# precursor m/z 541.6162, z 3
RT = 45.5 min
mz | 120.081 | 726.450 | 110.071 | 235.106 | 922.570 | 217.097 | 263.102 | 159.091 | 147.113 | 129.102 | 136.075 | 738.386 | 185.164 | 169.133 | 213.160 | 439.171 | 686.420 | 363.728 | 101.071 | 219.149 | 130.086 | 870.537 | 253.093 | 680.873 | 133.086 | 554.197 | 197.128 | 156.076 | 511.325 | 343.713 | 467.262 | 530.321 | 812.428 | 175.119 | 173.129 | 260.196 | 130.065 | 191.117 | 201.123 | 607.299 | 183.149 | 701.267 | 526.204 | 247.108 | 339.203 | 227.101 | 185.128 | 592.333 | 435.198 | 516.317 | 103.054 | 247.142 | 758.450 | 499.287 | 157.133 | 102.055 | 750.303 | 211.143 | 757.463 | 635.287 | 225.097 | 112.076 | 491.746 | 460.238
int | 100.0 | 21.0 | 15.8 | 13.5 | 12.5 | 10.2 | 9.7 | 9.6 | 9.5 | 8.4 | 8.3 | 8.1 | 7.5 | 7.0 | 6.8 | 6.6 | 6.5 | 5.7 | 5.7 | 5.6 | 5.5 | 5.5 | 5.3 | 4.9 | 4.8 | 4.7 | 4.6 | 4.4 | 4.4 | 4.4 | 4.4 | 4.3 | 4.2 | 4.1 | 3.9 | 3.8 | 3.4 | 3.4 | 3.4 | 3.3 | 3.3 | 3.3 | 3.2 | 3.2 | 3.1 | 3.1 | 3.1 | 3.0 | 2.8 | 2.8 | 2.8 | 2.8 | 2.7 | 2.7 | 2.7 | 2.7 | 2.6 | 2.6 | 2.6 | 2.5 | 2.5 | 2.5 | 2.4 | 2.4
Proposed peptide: FDWDHPVPLQQIK (0.99)
PTMs: none
Explained intensity: 67%
Source protein: UDP-glucose 6-dehydrogenase 1 (UGD1, Q9FZE1)
Location: 381-393
Precursor neutral mass: 1621.827 Da
Order not fixed by the main ion series: W3-D4, P6-V7, P8-L9
Matched peaks: 101.071 = imm Q | 110.071 = imm H | 120.081 = imm F | 129.102 = y(1)-H2O | 130.086 = y(1)-NH3 | 147.113 = y(1) | 159.091 = imm W | 169.133 = internal PV-CO | 183.149 = internal PL-CO | 197.128 = internal PV | 211.143 = internal PL | 225.097 = internal DH-CO | 235.106 = a(2) | 253.093 = internal DH | 260.196 = y(2) | 263.102 = b(2) | 339.203 = internal PLQ | 363.728 = y(6)++ | 439.171 = internal WDH | 467.262 = internal PLQQ | 499.287 = y(4)-NH3 | 516.317 = y(4) | 530.321 = y(9)++ | 554.197 = internal DWDH | 680.873 = y(11)++ | 701.267 = b(5) | 726.450 = y(6) | 738.386 = y(12)++ | 922.570 = y(8)

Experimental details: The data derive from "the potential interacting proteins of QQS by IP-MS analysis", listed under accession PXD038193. Sampled organism(s): Arabidopsis thaliana. Sample conditions: material: anthers; time: flower stage 12-15; genotype: wild type; extract: anti-FLAG immunoprecipitation. Proteins were digested with trypsin. Spectra were acquired by HCD fragmentation; the instrument was LTQ.